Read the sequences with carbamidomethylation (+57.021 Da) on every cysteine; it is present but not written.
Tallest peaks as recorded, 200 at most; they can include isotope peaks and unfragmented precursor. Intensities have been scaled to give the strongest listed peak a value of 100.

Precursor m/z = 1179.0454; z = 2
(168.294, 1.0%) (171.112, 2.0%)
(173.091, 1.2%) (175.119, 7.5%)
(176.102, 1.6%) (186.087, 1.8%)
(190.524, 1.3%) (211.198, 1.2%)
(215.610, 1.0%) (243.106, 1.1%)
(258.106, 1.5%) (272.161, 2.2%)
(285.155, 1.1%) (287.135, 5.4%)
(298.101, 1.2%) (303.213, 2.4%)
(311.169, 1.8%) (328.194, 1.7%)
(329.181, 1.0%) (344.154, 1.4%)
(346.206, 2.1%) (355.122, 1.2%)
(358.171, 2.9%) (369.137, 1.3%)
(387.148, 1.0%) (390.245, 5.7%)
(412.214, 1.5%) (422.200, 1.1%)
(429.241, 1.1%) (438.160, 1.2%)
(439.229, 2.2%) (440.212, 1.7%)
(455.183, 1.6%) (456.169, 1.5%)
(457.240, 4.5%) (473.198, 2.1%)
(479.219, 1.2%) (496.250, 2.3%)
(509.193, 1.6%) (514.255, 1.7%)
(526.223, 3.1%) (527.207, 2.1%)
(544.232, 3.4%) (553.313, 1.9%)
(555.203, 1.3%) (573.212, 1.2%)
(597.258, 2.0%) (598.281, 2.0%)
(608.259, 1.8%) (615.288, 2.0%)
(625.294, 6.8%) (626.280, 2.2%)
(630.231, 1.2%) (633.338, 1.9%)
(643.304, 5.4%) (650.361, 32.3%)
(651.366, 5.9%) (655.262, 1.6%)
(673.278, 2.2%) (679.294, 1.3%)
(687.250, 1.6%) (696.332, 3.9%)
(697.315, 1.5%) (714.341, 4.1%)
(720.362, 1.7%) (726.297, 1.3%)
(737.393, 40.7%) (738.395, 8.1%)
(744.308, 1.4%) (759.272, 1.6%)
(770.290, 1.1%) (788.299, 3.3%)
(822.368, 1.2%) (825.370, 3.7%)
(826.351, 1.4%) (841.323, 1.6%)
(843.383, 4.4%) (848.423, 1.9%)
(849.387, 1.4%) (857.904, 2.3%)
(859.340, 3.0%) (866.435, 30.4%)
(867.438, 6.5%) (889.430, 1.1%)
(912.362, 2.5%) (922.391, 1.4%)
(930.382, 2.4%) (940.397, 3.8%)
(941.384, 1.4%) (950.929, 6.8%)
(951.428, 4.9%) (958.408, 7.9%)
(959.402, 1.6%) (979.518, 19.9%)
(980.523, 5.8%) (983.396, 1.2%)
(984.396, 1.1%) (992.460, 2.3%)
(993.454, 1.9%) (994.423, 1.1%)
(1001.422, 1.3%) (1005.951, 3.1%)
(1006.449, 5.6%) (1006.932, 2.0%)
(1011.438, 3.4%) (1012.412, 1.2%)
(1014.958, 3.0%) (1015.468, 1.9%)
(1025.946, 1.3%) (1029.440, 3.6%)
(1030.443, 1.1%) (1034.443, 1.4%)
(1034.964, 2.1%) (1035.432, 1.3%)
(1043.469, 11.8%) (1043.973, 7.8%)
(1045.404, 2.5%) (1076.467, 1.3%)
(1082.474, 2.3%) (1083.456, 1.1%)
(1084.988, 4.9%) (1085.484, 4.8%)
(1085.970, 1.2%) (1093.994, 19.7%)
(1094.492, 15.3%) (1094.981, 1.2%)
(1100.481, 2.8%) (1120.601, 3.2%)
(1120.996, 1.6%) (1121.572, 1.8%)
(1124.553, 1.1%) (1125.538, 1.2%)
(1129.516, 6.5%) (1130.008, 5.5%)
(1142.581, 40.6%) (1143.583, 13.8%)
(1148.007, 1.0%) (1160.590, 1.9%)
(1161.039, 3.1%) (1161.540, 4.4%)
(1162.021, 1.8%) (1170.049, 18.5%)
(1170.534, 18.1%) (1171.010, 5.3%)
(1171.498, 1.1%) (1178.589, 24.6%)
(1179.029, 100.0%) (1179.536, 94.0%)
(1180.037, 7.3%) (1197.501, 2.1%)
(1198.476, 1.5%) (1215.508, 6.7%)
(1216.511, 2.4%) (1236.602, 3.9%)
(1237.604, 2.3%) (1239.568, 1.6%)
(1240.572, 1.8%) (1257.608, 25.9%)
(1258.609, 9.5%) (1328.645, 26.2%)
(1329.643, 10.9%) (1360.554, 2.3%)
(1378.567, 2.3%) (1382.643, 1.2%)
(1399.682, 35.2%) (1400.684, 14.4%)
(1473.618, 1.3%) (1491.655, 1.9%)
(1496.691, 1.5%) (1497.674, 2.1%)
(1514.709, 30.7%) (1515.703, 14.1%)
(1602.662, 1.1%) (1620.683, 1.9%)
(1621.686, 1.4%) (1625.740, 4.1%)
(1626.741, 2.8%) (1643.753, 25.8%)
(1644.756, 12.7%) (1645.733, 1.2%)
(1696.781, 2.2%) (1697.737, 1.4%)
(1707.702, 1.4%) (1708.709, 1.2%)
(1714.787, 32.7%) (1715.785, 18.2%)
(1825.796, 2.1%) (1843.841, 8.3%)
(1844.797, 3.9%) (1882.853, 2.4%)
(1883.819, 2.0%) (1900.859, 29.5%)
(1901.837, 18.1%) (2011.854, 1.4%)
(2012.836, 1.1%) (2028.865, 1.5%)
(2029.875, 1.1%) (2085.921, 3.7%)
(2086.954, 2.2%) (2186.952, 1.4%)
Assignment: VATGQGEAEDAADYIESPYSKR [99%]
Mods: none; Chemical formula: C100H153N27O39; Calculated mass: 2356.0819 Da; Precursor error: -2.4 ppm; Explained intensity: 67%; Observed mass: 2356.076 Da
Peak assignments: 171.112 b2; 173.091 internal-AT; 175.119 y1; 186.087 internal-GQ; 258.106 internal-GEA; 272.161 b3; 287.135 internal-TGQ; 303.213 y2; 311.169 b4-H2O; 329.181 b4; 344.154 internal-TGQG; 358.171 internal-ATGQ; 387.148 internal-GEAE; 390.245 y3; 429.241 a5; 439.229 b5-H2O; 440.212 b5-NH3; 457.240 b5; 496.250 b6-H2O; 514.255 b6; 553.313 y4; 625.294 b7-H2O; 626.280 b7-NH3; 633.338 y5-NH3; 643.304 b7; 650.361 y5; 651.366 y5 M+1; 696.332 b8-H2O; 697.315 b8-NH3; 714.341 b8; 720.362 y6-NH3; 737.393 y6; 738.395 y6 M+1; 825.370 b9-H2O; 826.351 b9-NH3; 843.383 b9; 848.423 y7-H2O; 849.387 y15-NH3 2+; 857.904 y15 2+; 866.435 y7; 867.438 y7 M+1; 940.397 b10-H2O; 941.384 b10-NH3; 950.929 y17 2+; 951.428 y17 2+ M+1; 958.408 b10; 979.518 y8; 980.523 y8 M+1; 1005.951 y18-H2O 2+; 1006.449 y18-NH3 2+; 1011.438 b11-H2O; 1012.412 b11-NH3; 1014.958 y18 2+; 1015.468 y18 2+ M+1; 1029.440 b11; 1030.443 b11 M+1; 1034.964 y19-NH3 2+; 1043.469 y19 2+; 1043.973 y19 2+ M+1; 1082.474 b12-H2O; 1083.456 b12-NH3; 1084.988 y20-H2O 2+; 1085.484 y20-H2O 2+ M+1; 1093.994 y20 2+; 1094.492 y20 2+ M+1; 1100.481 b12; 1120.996 y21-NH3 2+; 1129.516 y21 2+; 1130.008 y21 2+ M+1; 1142.581 y9; 1143.583 y9 M+1; 1170.049 p-H2O 2+; 1170.534 p-NH3 2+; 1197.501 b13-H2O; 1198.476 b13-NH3; 1215.508 b13; 1216.511 b13 M+1; 1240.572 y10-NH3; 1257.608 y10; 1258.609 y10 M+1; 1328.645 y11; 1329.643 y11 M+1; 1360.554 b14-H2O; 1378.567 b14; 1382.643 y12-NH3; 1399.682 y12; 1400.684 y12 M+1; 1491.655 b15; 1496.691 y13-H2O; 1497.674 y13-NH3; 1514.709 y13; 1515.703 y13 M+1; 1625.740 y14-H2O; 1626.741 y14-H2O M+1; 1643.753 y14; 1644.756 y14 M+1; 1696.781 y15-H2O; 1714.787 y15; 1715.785 y15 M+1; 1843.841 y16; 1882.853 y17-H2O; 1883.819 y17-NH3; 1900.859 y17; 2085.921 y19

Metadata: This sample is of Segatella baroniae B14 origin. Conditions of this sample: strain: B14; material: cells; medium: M2-B. enzyme=trypsin. Spectra from Q Exactive HF, fragmentation method HCD.